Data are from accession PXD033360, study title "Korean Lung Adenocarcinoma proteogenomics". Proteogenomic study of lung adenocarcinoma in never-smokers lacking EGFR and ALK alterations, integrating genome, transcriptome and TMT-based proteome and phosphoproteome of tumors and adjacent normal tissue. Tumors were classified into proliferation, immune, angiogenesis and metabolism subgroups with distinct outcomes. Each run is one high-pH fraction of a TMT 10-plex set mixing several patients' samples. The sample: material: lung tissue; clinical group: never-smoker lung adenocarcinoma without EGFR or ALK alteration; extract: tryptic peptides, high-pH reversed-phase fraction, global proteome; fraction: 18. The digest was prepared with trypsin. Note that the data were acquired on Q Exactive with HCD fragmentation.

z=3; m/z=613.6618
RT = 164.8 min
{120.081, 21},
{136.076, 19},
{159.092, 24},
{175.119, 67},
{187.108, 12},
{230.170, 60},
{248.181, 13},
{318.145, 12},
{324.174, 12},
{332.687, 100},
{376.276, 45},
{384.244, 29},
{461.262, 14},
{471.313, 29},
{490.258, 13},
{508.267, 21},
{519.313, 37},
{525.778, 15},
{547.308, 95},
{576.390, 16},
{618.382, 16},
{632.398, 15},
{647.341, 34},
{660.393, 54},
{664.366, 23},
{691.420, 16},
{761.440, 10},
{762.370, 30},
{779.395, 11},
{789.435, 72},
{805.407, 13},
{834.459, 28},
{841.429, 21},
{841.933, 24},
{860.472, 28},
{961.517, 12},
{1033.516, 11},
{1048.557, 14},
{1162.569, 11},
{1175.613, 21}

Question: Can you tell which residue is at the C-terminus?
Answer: Arginine [R].

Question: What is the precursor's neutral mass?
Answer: With 1.00728 as the proton mass, (m/z − 1.00728) × 3 = 1837.964 Da.

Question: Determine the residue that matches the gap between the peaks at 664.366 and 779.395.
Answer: The separation is 115.029, consistent with aspartate (D) at residue mass 115.027.

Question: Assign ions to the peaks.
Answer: y_1 +R at 175.119, y_4 +WFR at 664.366, y_4^2 at 332.687, y_5 +D at 779.395, y_7^2 +TV at 490.258, y_8^2 +A at 525.778, b_2 +[+229.1629]-PG at 384.244, b_3 +Y at 547.308, b_4 +L at 660.393, b_5 +E at 789.435, b_6 +A at 860.472, b_7 +T at 961.517, b_9 +VD at 1175.613, y_3-17 at 461.262, y_4-17 at 647.341, y_4-17^2 at 324.174, y_5-17 at 762.370, y_8-17 at 1033.516, y_9-17 at 1162.569, a_3 at 519.313, a_4 at 632.398, a_5 at 761.440, imm F at 120.081, imm Y at 136.076, imm W at 159.092, whole tag at 230.170

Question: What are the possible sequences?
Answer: [+229.1629]-PGYLEATVDWFRR
Conf.: 99%
Could also be: none

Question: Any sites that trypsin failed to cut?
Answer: The number of missed sites is 1: after R12.

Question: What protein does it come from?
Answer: Inorganic pyrophosphatase (PPA1, Q15181), residues 180 to 192.

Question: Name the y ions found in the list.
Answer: y1, y4, y5, y7 and y8.